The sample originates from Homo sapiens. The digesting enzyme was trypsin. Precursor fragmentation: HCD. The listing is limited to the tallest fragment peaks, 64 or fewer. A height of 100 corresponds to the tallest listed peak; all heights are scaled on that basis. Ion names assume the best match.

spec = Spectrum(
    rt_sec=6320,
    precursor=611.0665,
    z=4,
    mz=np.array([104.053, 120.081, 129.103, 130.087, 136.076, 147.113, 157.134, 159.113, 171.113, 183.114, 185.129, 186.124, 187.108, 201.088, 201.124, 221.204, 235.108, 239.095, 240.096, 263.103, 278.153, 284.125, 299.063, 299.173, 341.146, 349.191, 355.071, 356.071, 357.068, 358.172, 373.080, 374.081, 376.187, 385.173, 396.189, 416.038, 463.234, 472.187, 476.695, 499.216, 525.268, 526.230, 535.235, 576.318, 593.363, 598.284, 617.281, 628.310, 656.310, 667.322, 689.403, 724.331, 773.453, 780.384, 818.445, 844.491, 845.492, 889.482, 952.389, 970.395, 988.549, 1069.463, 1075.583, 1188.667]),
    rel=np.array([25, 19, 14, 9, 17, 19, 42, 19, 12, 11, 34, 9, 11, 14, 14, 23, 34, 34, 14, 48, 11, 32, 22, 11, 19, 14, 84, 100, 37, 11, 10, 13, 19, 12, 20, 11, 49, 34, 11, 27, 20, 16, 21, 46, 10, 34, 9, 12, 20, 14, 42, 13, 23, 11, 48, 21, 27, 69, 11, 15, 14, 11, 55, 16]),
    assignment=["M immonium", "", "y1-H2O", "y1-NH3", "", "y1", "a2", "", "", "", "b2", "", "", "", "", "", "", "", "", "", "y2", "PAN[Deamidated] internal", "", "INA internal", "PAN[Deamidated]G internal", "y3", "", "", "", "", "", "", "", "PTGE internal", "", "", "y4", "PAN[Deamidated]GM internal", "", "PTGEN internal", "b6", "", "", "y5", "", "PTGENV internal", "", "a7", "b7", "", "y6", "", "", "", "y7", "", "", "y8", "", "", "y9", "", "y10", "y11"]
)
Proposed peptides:
1) LAPAN[Deamidated]GMPTGENVISVAELINAMK [0.99]
Mods: deamidation on N5; Calculated monoisotopic mass: 2440.2342 Da; Error: +1.1 ppm; Protein: Mitochondrial proton/calcium exchanger protein (LETM1, O95202); Residues: 635-658; Order taken from the database: L1-A2, P3-G6, P8-V13